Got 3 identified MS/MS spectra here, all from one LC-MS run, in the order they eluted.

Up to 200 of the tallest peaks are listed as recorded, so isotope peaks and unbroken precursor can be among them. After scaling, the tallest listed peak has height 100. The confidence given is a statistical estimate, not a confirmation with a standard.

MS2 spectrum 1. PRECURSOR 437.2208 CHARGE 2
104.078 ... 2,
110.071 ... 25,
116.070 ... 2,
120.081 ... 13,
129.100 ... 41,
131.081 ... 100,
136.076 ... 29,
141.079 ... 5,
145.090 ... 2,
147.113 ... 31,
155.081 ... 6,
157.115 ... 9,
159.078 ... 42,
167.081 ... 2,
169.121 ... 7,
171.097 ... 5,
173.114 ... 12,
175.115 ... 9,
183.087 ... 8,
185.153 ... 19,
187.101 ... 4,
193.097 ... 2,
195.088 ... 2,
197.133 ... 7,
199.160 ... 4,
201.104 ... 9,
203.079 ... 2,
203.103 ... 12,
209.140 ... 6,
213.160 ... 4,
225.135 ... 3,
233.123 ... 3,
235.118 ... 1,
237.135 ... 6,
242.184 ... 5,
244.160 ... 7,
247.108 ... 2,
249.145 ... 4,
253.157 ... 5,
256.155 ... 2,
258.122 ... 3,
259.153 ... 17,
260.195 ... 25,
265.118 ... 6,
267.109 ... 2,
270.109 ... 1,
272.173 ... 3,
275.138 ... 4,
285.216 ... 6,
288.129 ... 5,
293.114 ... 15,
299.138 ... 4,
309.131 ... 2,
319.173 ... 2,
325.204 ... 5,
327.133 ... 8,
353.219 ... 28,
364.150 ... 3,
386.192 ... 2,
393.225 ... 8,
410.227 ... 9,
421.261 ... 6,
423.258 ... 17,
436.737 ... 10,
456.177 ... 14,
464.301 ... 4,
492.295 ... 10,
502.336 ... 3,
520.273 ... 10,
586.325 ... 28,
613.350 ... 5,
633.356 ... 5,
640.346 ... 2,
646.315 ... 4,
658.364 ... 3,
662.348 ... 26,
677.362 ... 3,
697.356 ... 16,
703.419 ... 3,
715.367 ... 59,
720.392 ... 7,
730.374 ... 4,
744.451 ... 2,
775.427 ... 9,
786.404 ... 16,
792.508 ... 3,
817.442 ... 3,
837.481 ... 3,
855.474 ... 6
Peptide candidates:
* SAEYYLK, firm
Precursor neutral mass: 872.427 Da
Identified fragments: 131.08 a2, 136.08 imm. Y, 147.11 y1, 159.08 b2, 260.20 y2, 265.12 int. EY-28, 270.11 b3-18, 293.11 int. EY, 299.14 int. YY-28, 327.13 int. YY, 364.15 int. AEY, 423.26 y3, 456.18 int. EYY, 586.33 y4, 697.36 y5-18, 715.37 y5, 786.40 y6

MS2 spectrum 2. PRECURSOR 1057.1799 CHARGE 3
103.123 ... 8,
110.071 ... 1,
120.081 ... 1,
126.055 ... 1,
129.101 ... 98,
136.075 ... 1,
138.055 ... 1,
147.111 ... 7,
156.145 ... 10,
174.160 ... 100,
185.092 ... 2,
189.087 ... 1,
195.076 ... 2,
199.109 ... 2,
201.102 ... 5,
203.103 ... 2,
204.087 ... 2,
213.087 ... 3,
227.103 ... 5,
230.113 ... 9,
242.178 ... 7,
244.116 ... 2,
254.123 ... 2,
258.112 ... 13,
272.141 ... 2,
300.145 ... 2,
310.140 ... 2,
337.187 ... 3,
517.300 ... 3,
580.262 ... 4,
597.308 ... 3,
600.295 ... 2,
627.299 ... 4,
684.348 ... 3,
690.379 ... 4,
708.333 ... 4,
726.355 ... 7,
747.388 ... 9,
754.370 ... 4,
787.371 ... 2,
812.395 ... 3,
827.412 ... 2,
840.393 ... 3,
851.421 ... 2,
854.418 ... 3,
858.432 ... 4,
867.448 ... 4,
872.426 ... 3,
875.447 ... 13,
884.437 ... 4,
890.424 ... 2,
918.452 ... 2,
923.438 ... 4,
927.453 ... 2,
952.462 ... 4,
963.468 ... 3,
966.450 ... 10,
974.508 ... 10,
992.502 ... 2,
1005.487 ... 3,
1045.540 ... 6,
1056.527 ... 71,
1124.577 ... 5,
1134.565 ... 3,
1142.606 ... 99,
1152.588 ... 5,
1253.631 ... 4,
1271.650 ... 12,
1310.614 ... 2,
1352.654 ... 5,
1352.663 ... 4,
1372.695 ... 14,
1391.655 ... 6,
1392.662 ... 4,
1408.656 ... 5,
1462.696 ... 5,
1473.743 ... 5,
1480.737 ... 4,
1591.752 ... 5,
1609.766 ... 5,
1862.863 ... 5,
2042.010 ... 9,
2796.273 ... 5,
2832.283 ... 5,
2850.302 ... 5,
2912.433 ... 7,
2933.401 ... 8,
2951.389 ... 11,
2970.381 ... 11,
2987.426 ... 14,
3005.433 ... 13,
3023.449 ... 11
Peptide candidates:
* QEPELEKEPETVAESTTEPAVQTEQLEK, firm
Precursor neutral mass: 3168.518 Da
Identified fragments: 129.10 y1-18, 147.11 y1, 185.09 int. TT-18, 189.09 int. ST, 199.11 int. EP-28, 203.10 int. TT, 227.10 int. EP, 230.11 a2, 258.11 b2, 517.30 y4, 580.26 b5-17, 627.30 int. PETVAE, 708.33 b6-18, 747.39 y6, 840.39 b15-17(2+), 854.42 b7, 858.43 y7-17, 872.43 y16-17(2+), 875.45 y7, 890.42 b16-18(2+), 966.45 b8-17, 974.51 y8, 1045.54 y9, 1124.58 y10-18, 1142.61 y10, 1253.63 y11-18, 1271.65 y11, 1310.61 b11, 1372.70 y12, 1391.66 b12-18, 1392.66 b12-18 M+1, 1462.70 b13-18, 1473.74 y13, 1480.74 b13, 1591.75 b14-18, 1609.77 b14, 2912.43 y26, 3005.43 b27-18, 3023.45 b27

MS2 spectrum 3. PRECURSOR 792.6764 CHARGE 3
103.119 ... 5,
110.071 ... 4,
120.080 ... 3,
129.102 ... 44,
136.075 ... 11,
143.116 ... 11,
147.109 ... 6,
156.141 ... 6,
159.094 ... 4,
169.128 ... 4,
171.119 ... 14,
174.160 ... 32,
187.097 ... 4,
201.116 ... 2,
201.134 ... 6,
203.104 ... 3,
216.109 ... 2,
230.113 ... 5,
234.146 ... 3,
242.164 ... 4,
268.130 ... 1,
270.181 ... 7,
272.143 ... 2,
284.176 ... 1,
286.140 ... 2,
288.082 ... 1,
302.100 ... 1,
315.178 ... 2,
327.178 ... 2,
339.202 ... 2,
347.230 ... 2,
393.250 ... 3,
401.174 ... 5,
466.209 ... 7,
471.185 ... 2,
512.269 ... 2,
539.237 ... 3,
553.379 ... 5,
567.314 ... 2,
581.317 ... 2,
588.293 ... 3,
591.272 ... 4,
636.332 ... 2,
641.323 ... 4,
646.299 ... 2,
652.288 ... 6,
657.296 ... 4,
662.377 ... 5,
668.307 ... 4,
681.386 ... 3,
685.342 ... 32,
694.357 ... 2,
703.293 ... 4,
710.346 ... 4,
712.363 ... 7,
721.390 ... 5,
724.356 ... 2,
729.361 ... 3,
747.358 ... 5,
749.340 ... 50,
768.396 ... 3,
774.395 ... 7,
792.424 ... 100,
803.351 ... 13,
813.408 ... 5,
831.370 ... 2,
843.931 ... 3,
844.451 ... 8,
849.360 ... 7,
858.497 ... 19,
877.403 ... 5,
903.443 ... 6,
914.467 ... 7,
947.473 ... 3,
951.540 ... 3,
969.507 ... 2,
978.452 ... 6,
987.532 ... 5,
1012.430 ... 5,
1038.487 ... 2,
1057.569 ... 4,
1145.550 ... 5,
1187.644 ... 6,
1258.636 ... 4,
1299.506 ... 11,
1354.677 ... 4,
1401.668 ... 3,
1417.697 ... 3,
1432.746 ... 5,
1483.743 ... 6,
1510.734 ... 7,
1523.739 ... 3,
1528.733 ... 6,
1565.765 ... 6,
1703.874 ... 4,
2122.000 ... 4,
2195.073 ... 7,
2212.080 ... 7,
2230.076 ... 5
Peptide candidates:
* VGEDPSTYYGDDVTQPWGSM[Oxidation]R, firm
Precursor neutral mass: 2375.007 Da
Identified fragments: 129.10 a2, 136.08 imm. Y, 159.09 imm. W, 268.13 b3-18, 286.14 b3, 288.08 int. GDD, 302.10 int. GED, 401.17 b4, 466.21 y4, 588.29 y5-64, 652.29 y5, 685.34 y6-64, 749.34 y6, 813.41 y7-64, 849.36 b8, 877.40 y7, 978.45 y8, 1012.43 b9, 1299.51 b12

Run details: Digestion: trypsin.